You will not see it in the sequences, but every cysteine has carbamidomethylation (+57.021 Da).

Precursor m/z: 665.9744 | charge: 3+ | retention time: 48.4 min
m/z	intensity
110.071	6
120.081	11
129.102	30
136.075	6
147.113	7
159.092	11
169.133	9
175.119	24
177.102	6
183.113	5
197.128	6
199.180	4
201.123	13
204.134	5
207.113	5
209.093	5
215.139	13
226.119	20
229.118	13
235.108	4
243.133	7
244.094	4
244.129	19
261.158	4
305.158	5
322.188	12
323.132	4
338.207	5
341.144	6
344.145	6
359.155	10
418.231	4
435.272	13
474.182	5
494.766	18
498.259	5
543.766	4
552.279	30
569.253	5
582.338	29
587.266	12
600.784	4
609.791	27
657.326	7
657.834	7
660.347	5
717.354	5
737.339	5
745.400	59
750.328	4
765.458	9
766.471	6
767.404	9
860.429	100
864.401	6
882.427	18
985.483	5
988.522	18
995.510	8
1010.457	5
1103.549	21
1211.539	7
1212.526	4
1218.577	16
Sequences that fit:
1. IEWENLSNCLTDMDKK - 90%
Monoisotopic mass: 1994.9078 Da | Mass error: -3.2 ppm | Intensity explained: 11% | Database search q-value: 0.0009 | Source protein: Nesprin-2 (SYNE2, F1MF78) | Protein's organism: Bos taurus
Marked peaks:
  147.113 y(1)
  737.339 y(6)
  1010.457 y(8)
  1211.539 y(10)
  243.133 b(2)
  129.102 y(1)-H2O
  215.139 a(2)
  159.092 immonium W

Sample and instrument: Source species: Bos taurus. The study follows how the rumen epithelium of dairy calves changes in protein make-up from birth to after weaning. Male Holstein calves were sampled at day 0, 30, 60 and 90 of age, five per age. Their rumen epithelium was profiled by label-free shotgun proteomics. Conditions of this sample: strain: Holstein; material: rumen epithelium. The digest was prepared with trypsin. Which instrument and fragmentation? Q Exactive HF and HCD.